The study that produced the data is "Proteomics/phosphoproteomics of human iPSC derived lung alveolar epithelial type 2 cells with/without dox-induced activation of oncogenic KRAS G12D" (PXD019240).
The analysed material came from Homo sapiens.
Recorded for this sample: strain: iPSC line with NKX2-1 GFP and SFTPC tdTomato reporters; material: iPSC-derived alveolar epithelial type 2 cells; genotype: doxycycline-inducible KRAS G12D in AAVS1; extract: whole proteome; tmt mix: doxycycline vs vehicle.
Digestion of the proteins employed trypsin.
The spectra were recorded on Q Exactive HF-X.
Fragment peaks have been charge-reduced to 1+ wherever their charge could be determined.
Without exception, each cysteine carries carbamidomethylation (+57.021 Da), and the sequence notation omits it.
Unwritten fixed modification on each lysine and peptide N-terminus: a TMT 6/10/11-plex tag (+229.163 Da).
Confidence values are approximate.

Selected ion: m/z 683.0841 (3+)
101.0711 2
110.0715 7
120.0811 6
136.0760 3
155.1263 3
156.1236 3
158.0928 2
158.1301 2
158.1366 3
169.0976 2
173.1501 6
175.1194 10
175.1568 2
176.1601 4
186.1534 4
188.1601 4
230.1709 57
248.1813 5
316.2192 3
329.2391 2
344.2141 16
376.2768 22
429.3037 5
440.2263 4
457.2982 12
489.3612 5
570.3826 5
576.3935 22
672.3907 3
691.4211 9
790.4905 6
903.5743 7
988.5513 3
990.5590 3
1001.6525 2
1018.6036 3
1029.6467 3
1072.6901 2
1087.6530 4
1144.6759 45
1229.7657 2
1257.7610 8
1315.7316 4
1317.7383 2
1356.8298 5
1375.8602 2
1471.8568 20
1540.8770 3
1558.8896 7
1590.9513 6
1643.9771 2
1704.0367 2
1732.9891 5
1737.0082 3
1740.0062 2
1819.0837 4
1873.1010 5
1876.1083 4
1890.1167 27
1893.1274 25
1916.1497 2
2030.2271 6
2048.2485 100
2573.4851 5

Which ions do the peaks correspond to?
y(1) 376.2768, y(2) 489.3612, y(3) 576.3935, y(4) 691.4211, y(5) 790.4905, y(6) 903.5743, y(7) 1018.6036, y(8) 1375.8602, y(10) 1590.9513, y(11) 1704.0367, b(1) 344.2141, b(2) 457.2982, b(4) 672.3907, b(5) 1029.6467, b(6) 1144.6759, b(7) 1257.7610, b(8) 1356.8298, b(9) 1471.8568, b(10) 1558.8896, b(10)-H2O 1540.8770, a(1) 316.2192, a(2) 429.3037, a(5) 1001.6525, a(7) 1229.7657, imm(Q) 101.0711, tag ion 230.1709

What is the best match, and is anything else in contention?
1. NISQKDIVDSIK	0.99

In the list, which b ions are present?
b1, b2, b4, b5, b6, b7, b8, b9 and b10.

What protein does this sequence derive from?
Annexin A3 (ANXA3, P12429), residues 218 to 229.